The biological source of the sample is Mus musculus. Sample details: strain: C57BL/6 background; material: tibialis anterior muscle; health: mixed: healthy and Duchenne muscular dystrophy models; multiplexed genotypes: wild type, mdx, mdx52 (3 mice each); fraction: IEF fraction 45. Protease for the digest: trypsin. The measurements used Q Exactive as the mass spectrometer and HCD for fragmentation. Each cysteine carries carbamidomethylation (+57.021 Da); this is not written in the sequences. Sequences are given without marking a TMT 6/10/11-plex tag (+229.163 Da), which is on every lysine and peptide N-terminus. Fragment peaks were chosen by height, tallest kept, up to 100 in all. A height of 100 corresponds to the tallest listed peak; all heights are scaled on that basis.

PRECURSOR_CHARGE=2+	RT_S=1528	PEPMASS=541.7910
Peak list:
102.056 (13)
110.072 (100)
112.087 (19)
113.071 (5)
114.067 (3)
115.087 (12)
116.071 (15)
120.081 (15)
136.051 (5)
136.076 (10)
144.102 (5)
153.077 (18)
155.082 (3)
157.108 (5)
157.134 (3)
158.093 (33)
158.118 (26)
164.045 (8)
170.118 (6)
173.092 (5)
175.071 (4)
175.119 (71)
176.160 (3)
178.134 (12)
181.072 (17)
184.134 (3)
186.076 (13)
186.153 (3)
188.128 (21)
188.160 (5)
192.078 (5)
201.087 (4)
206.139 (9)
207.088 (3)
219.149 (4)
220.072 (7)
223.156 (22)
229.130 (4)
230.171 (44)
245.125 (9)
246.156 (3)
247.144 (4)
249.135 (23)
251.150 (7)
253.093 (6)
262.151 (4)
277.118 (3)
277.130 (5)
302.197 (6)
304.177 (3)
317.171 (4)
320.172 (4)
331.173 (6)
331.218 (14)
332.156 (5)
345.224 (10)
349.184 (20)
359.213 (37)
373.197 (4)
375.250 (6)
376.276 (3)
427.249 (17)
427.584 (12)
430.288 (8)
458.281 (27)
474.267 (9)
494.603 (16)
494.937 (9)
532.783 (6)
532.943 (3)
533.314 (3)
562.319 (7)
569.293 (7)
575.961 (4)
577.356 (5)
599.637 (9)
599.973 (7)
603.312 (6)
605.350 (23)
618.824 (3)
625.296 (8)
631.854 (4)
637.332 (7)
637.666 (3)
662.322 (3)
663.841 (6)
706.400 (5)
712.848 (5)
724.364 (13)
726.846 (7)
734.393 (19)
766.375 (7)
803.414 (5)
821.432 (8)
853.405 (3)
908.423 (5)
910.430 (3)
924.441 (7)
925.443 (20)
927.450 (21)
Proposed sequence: EVFESSR - 99%
PTMs: only the fixed ones
Molecular formula: C44[13C]4H76N11[15N]O16
Calculated mass: 1081.5607 Da
Error: +6.2 ppm
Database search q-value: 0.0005
Taxon: Mus musculus
Neutral mass: 1081.567 Da
Fragment matches: E immonium (102.056); R-NH3 immonium (112.087); F immonium (120.081); y(1)-H2O (157.108); y(1)-NH3 (158.093); y(1) (175.119); tag ion (230.171); y(2)-NH3 (245.125); y(2) (262.151); y(3)-H2O (331.173); a(1) (331.218); y(3)-NH3 (332.156); y(3) (349.184); b(1) (359.213); a(2) (430.288); b(2) (458.281); precursor-H2O²⁺ (532.783); a(3) (577.356); b(3) (605.350); y(5) (625.296); a(4) (706.400); y(6) (724.364); b(4) (734.393); b(5)-H2O (803.414); b(5) (821.432)